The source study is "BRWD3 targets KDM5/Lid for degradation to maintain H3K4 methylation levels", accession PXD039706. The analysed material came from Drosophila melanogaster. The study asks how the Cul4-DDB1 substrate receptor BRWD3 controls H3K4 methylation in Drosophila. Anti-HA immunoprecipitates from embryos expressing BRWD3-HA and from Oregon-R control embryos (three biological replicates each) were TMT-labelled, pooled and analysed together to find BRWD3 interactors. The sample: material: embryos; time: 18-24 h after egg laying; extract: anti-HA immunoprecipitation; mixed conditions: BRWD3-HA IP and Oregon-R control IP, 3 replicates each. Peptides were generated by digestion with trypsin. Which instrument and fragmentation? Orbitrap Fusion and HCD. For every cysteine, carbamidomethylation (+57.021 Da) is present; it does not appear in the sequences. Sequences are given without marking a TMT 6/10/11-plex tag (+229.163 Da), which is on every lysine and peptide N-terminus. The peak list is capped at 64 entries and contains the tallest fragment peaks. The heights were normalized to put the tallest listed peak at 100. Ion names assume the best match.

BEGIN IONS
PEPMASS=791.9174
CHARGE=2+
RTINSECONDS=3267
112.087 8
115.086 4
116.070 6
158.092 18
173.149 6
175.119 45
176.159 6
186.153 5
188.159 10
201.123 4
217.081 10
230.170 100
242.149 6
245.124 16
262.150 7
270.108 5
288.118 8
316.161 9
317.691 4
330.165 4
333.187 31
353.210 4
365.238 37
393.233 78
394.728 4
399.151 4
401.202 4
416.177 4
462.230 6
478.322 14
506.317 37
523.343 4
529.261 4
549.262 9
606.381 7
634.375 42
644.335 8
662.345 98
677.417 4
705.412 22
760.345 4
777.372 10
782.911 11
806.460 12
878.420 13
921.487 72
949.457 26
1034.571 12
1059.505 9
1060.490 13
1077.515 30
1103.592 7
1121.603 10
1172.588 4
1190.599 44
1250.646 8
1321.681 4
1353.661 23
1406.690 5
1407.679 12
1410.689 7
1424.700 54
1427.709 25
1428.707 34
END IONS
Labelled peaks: 175.119 is y1 | 262.150 is y2 | 333.187 is y3 | 462.230 is y4 | 549.262 is y5 | 662.345 is y6 | 777.372 is y7 | 878.420 is y8 | 949.457 is y9 | 1077.515 is y10 | 1190.599 is y11 | 393.233 is b1 | 506.317 is b2 | 634.375 is b3 | 705.412 is b4 | 806.460 is b5 | 921.487 is b6 | 1034.571 is b7 | 1121.603 is b8 | 1250.646 is b9 | 1321.681 is b10 | 158.092 is y1-NH3 | 245.124 is y2-NH3 | 316.161 is y3-NH3 | 644.335 is y6-H2O | 760.345 is y7-NH3 | 1059.505 is y10-H2O | 1060.490 is y10-NH3 | 1172.588 is y11-H2O | 1103.592 is b8-H2O | 365.238 is a1 | 478.322 is a2 | 606.381 is a3 | 677.417 is a4 | 782.911 is p-H2O++ | 201.123 is LS internal | 217.081 is TD internal | 242.149 is IQ internal | 270.108 is ATD-H2O internal | 288.118 is ATD internal | 330.165 is TDL internal | 401.202 is ATDL internal | 416.177 is QATD internal | 112.087 is Imm-R-NH3 | 230.170 is whole tag
Peptide call: YIQATDLSEASR - near certain, 99%
Mods: only the fixed ones
Monoisotopic mass: 1581.8201 Da
Mass error: +0.1 ppm
Matched intensity: 81%
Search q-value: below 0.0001
Protein's organism: Drosophila melanogaster
Neutral mass: 1581.820 Da